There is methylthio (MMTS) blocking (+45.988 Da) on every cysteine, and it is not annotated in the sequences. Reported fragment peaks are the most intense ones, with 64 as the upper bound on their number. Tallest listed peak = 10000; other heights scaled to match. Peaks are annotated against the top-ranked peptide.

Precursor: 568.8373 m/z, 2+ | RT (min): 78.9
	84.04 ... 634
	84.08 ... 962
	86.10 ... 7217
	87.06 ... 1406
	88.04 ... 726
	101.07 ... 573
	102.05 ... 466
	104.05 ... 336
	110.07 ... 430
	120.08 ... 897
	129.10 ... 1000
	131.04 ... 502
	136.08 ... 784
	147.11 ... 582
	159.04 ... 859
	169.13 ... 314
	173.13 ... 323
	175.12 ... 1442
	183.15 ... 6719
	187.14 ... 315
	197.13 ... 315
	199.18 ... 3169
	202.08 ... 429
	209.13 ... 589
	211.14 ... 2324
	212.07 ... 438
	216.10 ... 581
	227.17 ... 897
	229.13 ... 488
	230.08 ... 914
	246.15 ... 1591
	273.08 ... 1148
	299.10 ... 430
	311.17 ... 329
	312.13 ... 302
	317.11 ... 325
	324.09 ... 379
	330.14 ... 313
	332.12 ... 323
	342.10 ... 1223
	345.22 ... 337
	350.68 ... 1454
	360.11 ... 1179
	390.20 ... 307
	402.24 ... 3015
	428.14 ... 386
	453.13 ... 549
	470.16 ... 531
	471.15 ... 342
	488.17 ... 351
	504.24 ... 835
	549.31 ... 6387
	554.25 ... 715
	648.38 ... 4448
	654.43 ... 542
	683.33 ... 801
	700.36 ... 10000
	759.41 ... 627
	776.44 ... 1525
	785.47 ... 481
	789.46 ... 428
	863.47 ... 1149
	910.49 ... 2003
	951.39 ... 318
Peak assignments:
147.11 y(1) +K
390.20 y(3) +NE
504.24 y(4) +N
700.36 y(6) +PV
350.68 y(6)++
910.49 y(8) +PI
227.17 b(2) +II
129.10 y(1)-H2O
683.33 y(6)-NH3
199.18 a(2)
311.17 int(PVN)
554.25 int(PVNNE)
84.04 imm(E-H2O)
84.08 imm(K-NH3)
86.10 imm(L/I)
87.06 imm(N)
102.05 imm(E)
Putative IDs:
- IIPIPVNNEK (confidence 99%)
Modifications: none; Theoretical neutral mass: 1135.6601 Da; Error: -0.1 ppm; Matched intensity: 40%; Bonds covered: 5 of 9; Precursor neutral mass: 1135.660 Da; Order taken from the database: P3-I4, P5-V6, N8-E9

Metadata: The origin of the sample is Saccharomyces cerevisiae. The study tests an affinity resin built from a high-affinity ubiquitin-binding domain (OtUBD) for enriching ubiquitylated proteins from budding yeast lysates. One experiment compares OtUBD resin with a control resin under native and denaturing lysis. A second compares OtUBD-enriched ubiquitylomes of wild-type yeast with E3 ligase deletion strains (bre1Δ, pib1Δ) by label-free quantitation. Recorded for this sample: material: whole cell lysate, affinity pulldown eluate; medium: YPD; time: mid-exponential phase. The protein sample was treated with trypsin for digestion. Measured on Q Exactive.